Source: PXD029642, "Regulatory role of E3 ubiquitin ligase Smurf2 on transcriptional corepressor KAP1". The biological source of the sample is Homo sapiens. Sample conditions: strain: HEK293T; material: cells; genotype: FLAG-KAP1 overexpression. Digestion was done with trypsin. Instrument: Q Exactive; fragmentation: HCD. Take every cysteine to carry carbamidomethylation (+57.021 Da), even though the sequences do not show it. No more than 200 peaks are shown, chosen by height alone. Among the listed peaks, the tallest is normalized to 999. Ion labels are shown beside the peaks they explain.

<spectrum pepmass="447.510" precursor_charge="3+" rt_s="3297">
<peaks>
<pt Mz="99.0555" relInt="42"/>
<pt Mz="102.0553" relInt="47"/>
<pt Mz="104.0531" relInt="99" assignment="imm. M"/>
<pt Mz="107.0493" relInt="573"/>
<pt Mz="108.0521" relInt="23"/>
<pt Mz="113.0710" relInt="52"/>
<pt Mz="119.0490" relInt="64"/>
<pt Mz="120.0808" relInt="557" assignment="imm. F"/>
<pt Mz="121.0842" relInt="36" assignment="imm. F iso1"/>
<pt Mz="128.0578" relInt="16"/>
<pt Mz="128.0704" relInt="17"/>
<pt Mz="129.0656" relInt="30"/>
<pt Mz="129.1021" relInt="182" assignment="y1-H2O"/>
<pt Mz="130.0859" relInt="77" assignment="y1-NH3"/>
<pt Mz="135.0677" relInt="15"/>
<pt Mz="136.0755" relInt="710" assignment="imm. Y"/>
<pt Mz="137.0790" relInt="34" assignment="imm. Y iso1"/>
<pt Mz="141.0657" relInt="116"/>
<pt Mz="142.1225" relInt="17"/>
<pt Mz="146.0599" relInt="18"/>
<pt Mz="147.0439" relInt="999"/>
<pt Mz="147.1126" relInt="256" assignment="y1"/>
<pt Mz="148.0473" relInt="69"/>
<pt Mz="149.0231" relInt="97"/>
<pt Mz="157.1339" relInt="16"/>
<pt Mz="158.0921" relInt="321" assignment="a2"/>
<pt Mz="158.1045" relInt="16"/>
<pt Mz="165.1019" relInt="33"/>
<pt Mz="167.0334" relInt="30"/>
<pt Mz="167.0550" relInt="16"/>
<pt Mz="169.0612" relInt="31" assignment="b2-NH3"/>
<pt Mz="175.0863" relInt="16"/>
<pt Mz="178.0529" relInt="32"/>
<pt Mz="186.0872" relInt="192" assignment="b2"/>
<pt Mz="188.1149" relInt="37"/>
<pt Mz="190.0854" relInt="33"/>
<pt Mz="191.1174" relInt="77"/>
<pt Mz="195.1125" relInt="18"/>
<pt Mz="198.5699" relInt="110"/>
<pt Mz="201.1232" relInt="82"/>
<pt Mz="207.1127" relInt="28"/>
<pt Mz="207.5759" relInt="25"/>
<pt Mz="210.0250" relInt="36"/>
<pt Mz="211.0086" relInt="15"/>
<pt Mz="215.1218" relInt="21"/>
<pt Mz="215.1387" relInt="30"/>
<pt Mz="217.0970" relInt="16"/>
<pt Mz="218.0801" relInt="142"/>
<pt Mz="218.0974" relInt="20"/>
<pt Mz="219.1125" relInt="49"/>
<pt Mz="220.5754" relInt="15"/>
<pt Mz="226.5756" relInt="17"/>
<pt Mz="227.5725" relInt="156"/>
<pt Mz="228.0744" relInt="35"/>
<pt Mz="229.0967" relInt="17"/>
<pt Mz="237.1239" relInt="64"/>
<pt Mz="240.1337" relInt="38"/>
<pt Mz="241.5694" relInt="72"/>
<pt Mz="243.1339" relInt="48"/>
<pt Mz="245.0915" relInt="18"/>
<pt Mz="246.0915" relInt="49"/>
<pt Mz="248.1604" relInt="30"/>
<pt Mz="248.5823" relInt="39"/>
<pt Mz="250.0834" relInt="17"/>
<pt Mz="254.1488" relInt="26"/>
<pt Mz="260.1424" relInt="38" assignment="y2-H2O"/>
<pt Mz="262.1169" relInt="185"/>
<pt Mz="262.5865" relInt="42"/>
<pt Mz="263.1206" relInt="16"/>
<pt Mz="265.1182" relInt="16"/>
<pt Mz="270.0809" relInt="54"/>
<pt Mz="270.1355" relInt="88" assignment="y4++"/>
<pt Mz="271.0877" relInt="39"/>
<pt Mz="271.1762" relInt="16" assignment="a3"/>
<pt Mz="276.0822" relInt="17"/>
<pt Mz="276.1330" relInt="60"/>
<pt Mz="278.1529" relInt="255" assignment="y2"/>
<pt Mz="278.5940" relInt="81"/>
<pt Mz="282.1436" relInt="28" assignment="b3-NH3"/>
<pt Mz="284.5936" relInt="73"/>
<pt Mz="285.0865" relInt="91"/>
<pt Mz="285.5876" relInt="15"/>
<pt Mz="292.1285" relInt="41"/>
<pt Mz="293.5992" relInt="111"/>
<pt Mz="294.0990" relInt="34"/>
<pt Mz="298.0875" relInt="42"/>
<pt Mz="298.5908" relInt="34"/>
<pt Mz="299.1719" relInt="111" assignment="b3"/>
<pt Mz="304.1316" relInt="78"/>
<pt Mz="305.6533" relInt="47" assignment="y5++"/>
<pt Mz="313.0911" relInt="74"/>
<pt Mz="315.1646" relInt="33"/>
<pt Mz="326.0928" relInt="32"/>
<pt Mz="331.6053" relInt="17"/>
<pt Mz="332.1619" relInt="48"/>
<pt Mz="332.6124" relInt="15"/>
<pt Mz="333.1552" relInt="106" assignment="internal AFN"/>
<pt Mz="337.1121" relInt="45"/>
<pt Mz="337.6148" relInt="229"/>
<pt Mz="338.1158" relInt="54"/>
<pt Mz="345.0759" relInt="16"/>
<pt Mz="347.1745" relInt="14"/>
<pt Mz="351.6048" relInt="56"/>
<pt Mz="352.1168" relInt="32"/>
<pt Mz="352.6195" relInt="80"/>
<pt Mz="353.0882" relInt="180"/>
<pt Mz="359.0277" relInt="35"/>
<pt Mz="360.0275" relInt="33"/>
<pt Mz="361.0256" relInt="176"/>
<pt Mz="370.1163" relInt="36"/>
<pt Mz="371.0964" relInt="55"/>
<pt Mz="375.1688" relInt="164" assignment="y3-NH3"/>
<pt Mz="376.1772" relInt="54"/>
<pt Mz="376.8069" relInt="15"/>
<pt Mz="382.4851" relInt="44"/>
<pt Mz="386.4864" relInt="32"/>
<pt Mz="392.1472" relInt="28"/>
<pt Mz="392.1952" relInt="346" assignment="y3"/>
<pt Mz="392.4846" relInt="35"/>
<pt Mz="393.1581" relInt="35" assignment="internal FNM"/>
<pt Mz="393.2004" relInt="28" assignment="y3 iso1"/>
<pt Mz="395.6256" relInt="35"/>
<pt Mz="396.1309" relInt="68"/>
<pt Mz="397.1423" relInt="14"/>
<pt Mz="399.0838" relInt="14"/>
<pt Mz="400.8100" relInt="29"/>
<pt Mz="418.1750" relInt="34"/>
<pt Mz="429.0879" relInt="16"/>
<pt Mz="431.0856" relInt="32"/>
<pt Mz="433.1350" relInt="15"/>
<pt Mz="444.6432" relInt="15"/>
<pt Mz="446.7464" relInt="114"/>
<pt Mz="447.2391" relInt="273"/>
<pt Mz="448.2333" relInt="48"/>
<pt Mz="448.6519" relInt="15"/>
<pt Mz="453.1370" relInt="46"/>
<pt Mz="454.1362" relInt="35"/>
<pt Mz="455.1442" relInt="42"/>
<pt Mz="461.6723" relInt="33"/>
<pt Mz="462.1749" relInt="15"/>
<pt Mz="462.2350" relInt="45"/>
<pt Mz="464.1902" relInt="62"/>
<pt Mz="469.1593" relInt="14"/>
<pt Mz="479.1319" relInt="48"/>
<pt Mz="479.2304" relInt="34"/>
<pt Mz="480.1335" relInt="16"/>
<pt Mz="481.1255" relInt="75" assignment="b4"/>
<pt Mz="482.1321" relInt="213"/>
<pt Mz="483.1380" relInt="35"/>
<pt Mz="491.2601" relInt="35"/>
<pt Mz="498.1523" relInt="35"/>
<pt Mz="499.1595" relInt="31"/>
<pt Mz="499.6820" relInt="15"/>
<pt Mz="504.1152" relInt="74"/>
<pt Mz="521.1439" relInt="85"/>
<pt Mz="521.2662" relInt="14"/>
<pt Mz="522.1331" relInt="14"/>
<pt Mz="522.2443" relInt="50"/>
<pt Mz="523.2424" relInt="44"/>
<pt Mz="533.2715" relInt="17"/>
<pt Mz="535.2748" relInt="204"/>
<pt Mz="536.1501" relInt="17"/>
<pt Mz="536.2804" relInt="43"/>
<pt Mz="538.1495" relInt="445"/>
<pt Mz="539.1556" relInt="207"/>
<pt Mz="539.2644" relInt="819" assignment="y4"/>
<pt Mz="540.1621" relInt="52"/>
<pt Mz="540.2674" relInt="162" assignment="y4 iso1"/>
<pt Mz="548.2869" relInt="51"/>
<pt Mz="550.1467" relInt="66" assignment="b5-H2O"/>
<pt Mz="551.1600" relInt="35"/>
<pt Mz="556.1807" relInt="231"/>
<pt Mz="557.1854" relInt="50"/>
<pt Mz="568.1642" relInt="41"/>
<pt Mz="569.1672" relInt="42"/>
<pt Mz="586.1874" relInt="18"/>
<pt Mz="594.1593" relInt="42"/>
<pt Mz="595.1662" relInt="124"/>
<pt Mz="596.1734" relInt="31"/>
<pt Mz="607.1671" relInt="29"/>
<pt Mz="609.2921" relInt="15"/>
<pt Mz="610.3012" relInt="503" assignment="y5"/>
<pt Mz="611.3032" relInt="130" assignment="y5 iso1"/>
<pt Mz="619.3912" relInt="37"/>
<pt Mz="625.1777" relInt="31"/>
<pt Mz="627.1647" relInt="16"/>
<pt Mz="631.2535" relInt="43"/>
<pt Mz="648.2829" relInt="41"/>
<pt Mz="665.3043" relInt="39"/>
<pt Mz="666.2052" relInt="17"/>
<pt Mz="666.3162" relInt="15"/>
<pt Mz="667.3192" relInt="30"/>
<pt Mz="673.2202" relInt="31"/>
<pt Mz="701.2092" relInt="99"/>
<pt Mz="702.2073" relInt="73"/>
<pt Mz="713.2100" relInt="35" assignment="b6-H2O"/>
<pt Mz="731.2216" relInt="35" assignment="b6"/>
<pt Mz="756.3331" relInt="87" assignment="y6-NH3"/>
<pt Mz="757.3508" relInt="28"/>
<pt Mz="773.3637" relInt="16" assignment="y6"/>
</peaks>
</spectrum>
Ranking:
- NALESYAFNMK plus an iron(III) ion in place of three protons (+52.911 Da), site not determined, probability 90%